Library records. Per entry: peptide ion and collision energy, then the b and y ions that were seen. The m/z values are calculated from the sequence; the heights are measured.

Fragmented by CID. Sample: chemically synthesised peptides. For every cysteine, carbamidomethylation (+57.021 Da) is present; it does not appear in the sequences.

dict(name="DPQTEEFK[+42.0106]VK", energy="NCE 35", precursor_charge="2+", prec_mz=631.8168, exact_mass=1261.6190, mass_to_charge=[213.087,246.181,341.146,416.287,442.193,509.230,525.777,563.355,571.236,574.303,692.398,700.278,821.440,847.347,922.488,1017.452,1050.547,1116.521], i=[0.050,0.090,0.110,0.250,0.270,0.030,0.300,0.360,0.150,0.610,0.510,0.180,0.740,0.140,1.000,0.180,0.150,0.320], ann=["b2","y2","b3","y3","b4","b8 2+","y8 2+","y4","b5","y9 2+","y5","b6","y6","b7","y7","b8","y8","b9"])

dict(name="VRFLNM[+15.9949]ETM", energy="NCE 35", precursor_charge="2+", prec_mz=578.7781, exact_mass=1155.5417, mass_to_charge=[251.106,256.177,380.149,389.207,403.245,453.729,504.253,516.329,527.184,529.244,630.372,641.227,754.311,777.408,901.379,906.450,1007.498], i=[0.120,0.130,0.040,0.010,0.020,0.050,1.000,0.260,0.060,0.020,0.120,0.140,0.010,0.110,0.180,0.240,0.250], ann=["y2","b2","y3","b6 2+","b3","b7 2+","b8 2+","b4","y4","y8 2+","b5","y5","y6","b6","y7","b7","b8"])

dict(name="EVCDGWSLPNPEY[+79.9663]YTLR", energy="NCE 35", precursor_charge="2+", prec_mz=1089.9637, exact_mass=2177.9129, mass_to_charge=[389.251,552.314,561.197,673.313,747.277,795.344,809.869,834.309,924.386,947.393,975.908,1021.439,1025.442,1044.446,1135.482,1158.488,1232.535,1345.619,1384.584,1432.651,1618.730,1675.752,1790.779], i=[0.010,0.050,0.010,0.010,0.080,0.030,0.010,0.050,0.010,0.170,0.110,0.220,0.020,0.020,0.040,0.040,1.000,0.240,0.010,0.290,0.020,0.030,0.030], ann=["y3","y4","b5","y10 2+","b6","y5","y12 2+","b7","y6","b8","y15 2+","y7","y16 2+","b9","y8","b10","y9","y10","b12","y11","y12","y13","y14"])

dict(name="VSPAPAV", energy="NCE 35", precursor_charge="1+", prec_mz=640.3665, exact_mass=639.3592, mass_to_charge=[286.176,355.198,452.250,454.266,523.287,541.298], i=[0.540,0.060,0.020,1.000,0.110,0.030], ann=["y3","b4","b5","y5","b6","y6"])

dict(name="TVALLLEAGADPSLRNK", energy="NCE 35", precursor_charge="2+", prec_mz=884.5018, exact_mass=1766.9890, mass_to_charge=[272.160,385.245,417.257,498.329,514.778,530.341,579.299,611.413,635.841,692.383,714.426,740.455,748.925,754.428,784.444,811.492,829.453,833.978,868.514,900.490,939.551,957.511,1028.548,1054.578,1157.591,1270.675,1383.759,1507.848,1621.891], i=[0.020,0.020,0.020,0.030,0.010,0.010,0.010,0.040,0.010,0.020,1.000,0.060,0.090,0.020,0.070,0.080,0.110,0.020,0.050,0.040,0.060,0.160,0.140,0.140,0.110,0.090,0.020,0.020,0.020], ann=["b3","b4","y3","b5","y10 2+","y4","y11 2+","b6","y12 2+","y13 2+","y6","b7","y14 2+","b15 2+","y15 2+","b8","y7","y16 2+","b9","y8","b10","y9","y10","b11","y11","y12","y13","b15","b16"])

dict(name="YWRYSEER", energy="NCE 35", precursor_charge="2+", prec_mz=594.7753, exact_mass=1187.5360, mass_to_charge=[175.119,260.622,304.162,335.161,350.150,378.677,420.204,433.204,443.198,506.251,507.719,513.244,520.236,669.314,683.299,756.346,839.401,885.389,1014.432,1025.480], i=[0.180,0.020,0.500,0.020,0.130,0.020,0.100,0.020,0.030,0.210,0.130,0.130,0.210,0.080,0.540,0.110,0.030,0.870,1.000,0.010], ann=["y1","y4 2+","y2","b4 2+","b2","b5 2+","y6 2+","y3","b6 2+","b3","b7 2+","y7 2+","y4","b4","y5","b5","y6","b6","b7","y7"])

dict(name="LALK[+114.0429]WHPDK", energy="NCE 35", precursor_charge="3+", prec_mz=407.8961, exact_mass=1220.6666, mass_to_charge=[185.128,341.669,359.193,363.719,432.248,462.738,519.280,538.288,540.350,554.799,682.331], i=[0.080,0.040,0.060,0.020,0.030,0.080,1.000,0.050,0.010,0.410,0.020], ann=["b2","y5 2+","y3","b5 2+","b6 2+","y6 2+","y7 2+","b8 2+","b4","y8 2+","y5"])

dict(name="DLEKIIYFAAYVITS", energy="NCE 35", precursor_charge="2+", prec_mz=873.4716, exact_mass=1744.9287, mass_to_charge=[320.182,358.161,419.250,486.256,547.300,582.313,582.819,599.340,653.350,664.350,694.895,712.424,713.884,724.388,759.416,770.427,815.958,820.950,1022.556,1034.519,1093.593,1147.603,1164.630,1327.693,1426.762,1539.846], i=[0.040,0.020,0.040,0.050,0.020,0.160,0.070,0.120,0.130,0.440,0.060,0.750,0.880,0.230,0.050,0.710,0.010,1.000,0.340,0.330,0.310,0.040,0.260,0.190,0.240,0.090], ann=["y3","b3","y4","b4","b9 2+","y5","b10 2+","b5","y6","b11 2+","y12 2+","b6","b12 2+","y7","y13 2+","b13 2+","y14 2+","b14 2+","b8","y9","b9","y10","b10","b11","b12","b13"])

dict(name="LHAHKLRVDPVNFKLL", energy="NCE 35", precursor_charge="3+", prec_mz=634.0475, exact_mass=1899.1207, mass_to_charge=[245.186,251.150,294.174,322.187,367.234,373.281,415.760,428.767,459.246,473.274,478.301,520.349,522.808,535.815,584.341,587.341,600.859,657.401,690.897,700.425,721.448,733.461,764.431,789.978,825.496,828.478,830.513,856.526,885.020,894.026,945.540,955.595,1070.622], i=[0.060,0.110,0.010,0.040,0.010,0.050,0.020,0.030,0.040,0.020,0.020,0.060,0.020,1.000,0.820,0.050,0.040,0.040,0.070,0.050,0.020,0.020,0.380,0.130,0.310,0.630,0.410,0.100,0.220,0.070,0.020,0.020,0.060], ann=["y2","b2","b5 2+","b3","y6 2+","y3","y7 2+","b7 2+","b4","y8 2+","b8 2+","y4","y9 2+","b9 2+","b10 2+","b5","y10 2+","y11 2+","b12 2+","b6","y12 2+","y6","b13 2+","y13 2+","y14 2+","b14 2+","y7","b7","b15 2+","y15 2+","y8","b8","b9"])

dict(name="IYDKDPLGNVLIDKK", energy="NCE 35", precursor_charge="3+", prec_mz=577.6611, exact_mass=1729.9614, mass_to_charge=[275.208,277.155,308.705,358.239,366.682,390.235,392.182,415.261,423.224,443.771,451.735,500.314,503.319,508.756,520.277,548.840,558.290,606.353,614.832,616.403,635.304,670.401,671.374,715.471,727.914,728.888,732.356,792.935,809.446,829.514,845.440,886.536,902.462,999.620,1016.505,1096.672,1115.573,1228.657], i=[0.200,0.100,0.010,0.020,0.010,0.050,0.040,0.050,0.010,0.070,0.010,0.070,0.170,0.090,0.070,0.730,0.210,0.090,0.080,0.420,0.310,0.140,0.070,0.060,1.000,0.370,0.040,0.020,0.490,0.020,0.080,0.110,0.040,0.020,0.090,0.050,0.050,0.010], ann=["y2","b2","y5 2+","y6 2+","b6 2+","y3","b3","y7 2+","b7 2+","y8 2+","b8 2+","y9 2+","y4","b9 2+","b4","y10 2+","b10 2+","y11 2+","b11 2+","y5","b5","y12 2+","b12 2+","y6","y13 2+","b13 2+","b6","b14 2+","y14 2+","y7","b7","y8","b8","y9","b9","y10","b10","b11"])